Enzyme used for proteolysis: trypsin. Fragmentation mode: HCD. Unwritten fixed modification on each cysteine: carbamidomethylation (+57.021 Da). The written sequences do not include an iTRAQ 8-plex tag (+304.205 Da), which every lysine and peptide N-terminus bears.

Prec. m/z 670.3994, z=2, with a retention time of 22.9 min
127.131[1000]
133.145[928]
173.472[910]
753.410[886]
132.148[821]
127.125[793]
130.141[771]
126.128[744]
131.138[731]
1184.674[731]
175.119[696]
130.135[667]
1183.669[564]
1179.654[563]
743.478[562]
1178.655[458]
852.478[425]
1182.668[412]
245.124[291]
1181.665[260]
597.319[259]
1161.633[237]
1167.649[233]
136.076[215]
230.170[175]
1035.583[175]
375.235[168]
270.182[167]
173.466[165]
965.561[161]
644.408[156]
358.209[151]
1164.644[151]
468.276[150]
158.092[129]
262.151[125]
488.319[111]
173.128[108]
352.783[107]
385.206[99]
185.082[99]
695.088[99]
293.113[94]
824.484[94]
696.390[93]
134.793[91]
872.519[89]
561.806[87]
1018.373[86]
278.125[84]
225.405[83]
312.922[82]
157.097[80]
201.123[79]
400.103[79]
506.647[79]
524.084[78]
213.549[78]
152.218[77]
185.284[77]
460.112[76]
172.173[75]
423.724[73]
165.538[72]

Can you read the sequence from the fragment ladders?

At charge 2+, a precursor m/z of 670.3994 gives a neutral mass of 1338.784 Da.

y-ion ladder, read starting at the C-terminus, from H2O plus a proton (19.018):
y1 175.119: +156.101 = R
y2 262.151: +87.032 = S
y3 375.235: +113.084 = L/I
y4 488.319: +113.084 = L/I
y? 644.408: +156.089 = maybe R, or G + V; order not shown
y? 743.478: +99.070 = V
y? 872.519: +129.041 = E
Step from the final y ion to the whole peptide (MH+): 467.27 = Y with the terminal +304.21

b ladder (N-terminus first), start = proton (1.007):
b1 468.276: +467.269 = Y with the terminal +304.21
b2 597.319: +129.043 = E
b3 696.390: +99.071 = V
b4 753.410: +57.020 = G
b5 852.478: +99.068 = V
b6 965.561: +113.083 = L/I
From the final b ion to the whole peptide (MH+ minus water): 356.22 = a gap that this step does not resolve

The spectrum matches YEVGVLLSR, whose calculated mass is 1338.781 Da. The steps do not tell L from I, so the letters chosen there are not shown by the ladders.

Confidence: 99%
Fragment matches: {"b(4)": 753.410, "y(1)": 175.119, "y(7)": 743.478, "b(5)": 852.478, "y(2)-NH3": 245.124, "b(2)": 597.319, "immonium Y": 136.076, "y(3)": 375.235, "GVL internal": 270.182, "b(6)": 965.561, "y(6)": 644.408, "y(3)-NH3": 358.209, "b(1)": 468.276, "y(1)-NH3": 158.092, "y(2)": 262.151, "y(4)": 488.319, "EVGV internal": 385.206, "a(5)": 824.484, "b(3)": 696.390, "y(8)": 872.519}